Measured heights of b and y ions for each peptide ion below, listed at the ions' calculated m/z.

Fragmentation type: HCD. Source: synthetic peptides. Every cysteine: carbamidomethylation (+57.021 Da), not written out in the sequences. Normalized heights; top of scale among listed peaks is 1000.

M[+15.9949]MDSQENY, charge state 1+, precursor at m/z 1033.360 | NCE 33
279.083:880 b2
296.124:120 y2
394.110:1000 b3
481.142:470 b4
609.201:280 b5
738.243:280 b6

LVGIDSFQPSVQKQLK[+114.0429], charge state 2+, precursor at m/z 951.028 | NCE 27
213.160:90 b2
261.156:240 y1
270.181:140 b3
374.240:140 y2
498.292:60 b5
585.324:60 b6
630.393:120 y4
732.393:50 b7
758.452:100 y5
844.952:230 y14^2
857.520:40 y6
860.451:120 b8
894.486:60 y15^2
1041.605:1000 y8
1143.604:40 b11
1169.664:70 y9
1316.732:80 y10
1403.764:100 y11
1518.791:120 y12
1527.817:50 b14
1640.901:80 b15

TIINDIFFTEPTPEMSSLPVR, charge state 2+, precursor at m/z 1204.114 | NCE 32
175.119:40 y1
215.139:190 b2
328.223:80 b3
371.240:180 y3
557.293:190 b5
571.356:30 y5
658.388:60 y6
670.377:40 b6
789.429:90 y7
1015.524:180 y9
1116.572:40 y10
1213.625:1000 y11
1342.667:260 y12
1443.715:400 y13
1590.783:300 y14
1737.852:320 y15

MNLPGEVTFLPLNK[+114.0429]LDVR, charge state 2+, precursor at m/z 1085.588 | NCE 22
175.119:40 y1
246.091:70 b2
274.187:100 y2
359.175:60 b3
389.214:30 y3
502.298:20 y4
642.292:50 b6
741.360:130 b7
842.408:50 b8
858.479:40 y6
906.504:1000 y15^2
963.046:190 y16^2
989.476:100 b9
1068.616:730 y8
1102.560:300 b10
1181.700:200 y9
1312.697:20 b12
1328.769:100 y10
1429.816:200 y11
1528.885:70 y12
1714.949:20 y14
1812.001:40 y15
1896.989:20 b16